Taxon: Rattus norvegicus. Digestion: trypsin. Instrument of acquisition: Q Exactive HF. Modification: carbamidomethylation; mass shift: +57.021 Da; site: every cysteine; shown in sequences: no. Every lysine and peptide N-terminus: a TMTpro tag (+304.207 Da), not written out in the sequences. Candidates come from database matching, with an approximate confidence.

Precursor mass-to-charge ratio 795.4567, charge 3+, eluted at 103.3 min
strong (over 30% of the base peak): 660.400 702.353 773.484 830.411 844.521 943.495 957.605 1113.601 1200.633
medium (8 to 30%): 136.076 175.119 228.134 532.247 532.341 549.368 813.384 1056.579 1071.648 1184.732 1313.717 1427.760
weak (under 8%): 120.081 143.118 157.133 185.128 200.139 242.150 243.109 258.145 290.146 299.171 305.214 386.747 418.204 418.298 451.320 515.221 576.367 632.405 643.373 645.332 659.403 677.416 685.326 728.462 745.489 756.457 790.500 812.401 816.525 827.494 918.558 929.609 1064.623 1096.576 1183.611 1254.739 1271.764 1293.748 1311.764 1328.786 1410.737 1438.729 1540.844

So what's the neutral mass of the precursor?
The expression (m/z − 1.00728) × 3 evaluates to 2383.348 Da.

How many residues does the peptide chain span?
Residue count: 19.

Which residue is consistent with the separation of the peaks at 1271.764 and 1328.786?
The interval measures 57.022 and matches glycine (G), residue mass 57.021.

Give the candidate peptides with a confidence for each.
LNQLAINLSGIIQGINQDR (confidence 99%)

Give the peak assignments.
157.133 is LA-CO internal; 175.119 is y(1); 185.128 is LA internal; 200.139 is IN-CO internal; 228.134 is IN internal; 242.150 is QL internal; 243.109 is NQ internal; 258.145 is LSG internal; 290.146 is y(2); 299.171 is AIN internal; 305.214 is tag ion; 418.204 is y(3); 418.298 is b(1); 515.221 is y(4)-NH3; 532.247 is y(4); 532.341 is b(2); 632.405 is a(3); 643.373 is b(3)-NH3; 645.332 is y(5); 660.400 is b(3); 685.326 is y(6)-NH3; 702.353 is y(6); 745.489 is a(4); 756.457 is b(4)-NH3; 773.484 is b(4); 812.401 is y(7)-H2O; 813.384 is y(7)-NH3; 816.525 is a(5); 827.494 is b(5)-NH3; 830.411 is y(7); 844.521 is b(5); 929.609 is a(6); 943.495 is y(8); 957.605 is b(6); 1056.579 is y(9); 1071.648 is b(7); 1096.576 is y(10)-NH3; 1113.601 is y(10); 1183.611 is y(11)-NH3; 1184.732 is b(8); 1200.633 is y(11); 1254.739 is b(9)-NH3; 1271.764 is b(9); 1311.764 is b(10)-NH3; 1313.717 is y(12); 1328.786 is b(10); 1410.737 is y(13)-NH3; 1427.760 is y(13); 1540.844 is y(14)